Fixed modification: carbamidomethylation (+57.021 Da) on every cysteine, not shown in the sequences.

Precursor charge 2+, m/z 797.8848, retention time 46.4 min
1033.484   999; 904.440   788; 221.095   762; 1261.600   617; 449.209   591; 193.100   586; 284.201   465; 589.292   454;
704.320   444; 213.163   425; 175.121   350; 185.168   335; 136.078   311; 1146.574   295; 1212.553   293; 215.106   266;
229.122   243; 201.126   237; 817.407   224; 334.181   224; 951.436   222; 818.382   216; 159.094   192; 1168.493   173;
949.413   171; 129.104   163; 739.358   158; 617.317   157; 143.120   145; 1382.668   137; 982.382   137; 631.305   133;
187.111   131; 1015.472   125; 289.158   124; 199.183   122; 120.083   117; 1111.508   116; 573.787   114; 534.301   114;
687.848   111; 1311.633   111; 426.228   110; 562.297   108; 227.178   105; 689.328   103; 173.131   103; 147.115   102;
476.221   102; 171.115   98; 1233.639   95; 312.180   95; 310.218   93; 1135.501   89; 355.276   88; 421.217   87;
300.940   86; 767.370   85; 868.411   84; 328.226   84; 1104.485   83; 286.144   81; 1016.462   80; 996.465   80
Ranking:
#1 GYIDIESIDYNHR: 90%
Calculated mass: 1593.7423 Da
Share of listed intensity explained: 59%
Bonds covered: 11 of 12
Precursor neutral mass: 1593.755 Da
Ion assignments: 175.121 = y1 +R | 312.180 = y2 +H | 426.228 = y3 +N | 589.292 = y4 +Y | 704.320 = y5 +D | 817.407 = y6 +I | 904.440 = y7 +S | 1033.484 = y8 +E | 1146.574 = y9 +I | 573.787 = y9++ | 1261.600 = y10 +D | 631.305 = y10++ | 687.848 = y11++ +I | 221.095 = b2 +GY | 334.181 = b3 +I | 449.209 = b4 +D | 562.297 = b5 +I | 1015.472 = y8-H2O | 1016.462 = y8-NH3 | 193.100 = a2 | 421.217 = a4 | 534.301 = a5 | 173.131 = int(SI-CO) | 201.126 = int(SI) | 229.122 = int(ID) | 136.078 = imm Y

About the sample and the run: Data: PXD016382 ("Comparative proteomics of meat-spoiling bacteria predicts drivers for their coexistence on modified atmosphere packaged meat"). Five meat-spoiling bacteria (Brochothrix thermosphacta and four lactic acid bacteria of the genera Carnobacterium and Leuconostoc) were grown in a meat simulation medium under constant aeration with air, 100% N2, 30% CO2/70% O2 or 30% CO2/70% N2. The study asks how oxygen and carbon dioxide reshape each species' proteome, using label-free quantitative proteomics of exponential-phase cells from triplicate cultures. Sample details: material: bacterial cells; medium: meat simulation medium; time: exponential growth phase. Enzymatic digestion was performed using trypsin. Spectra were recorded on Q Exactive HF-X using HCD fragmentation.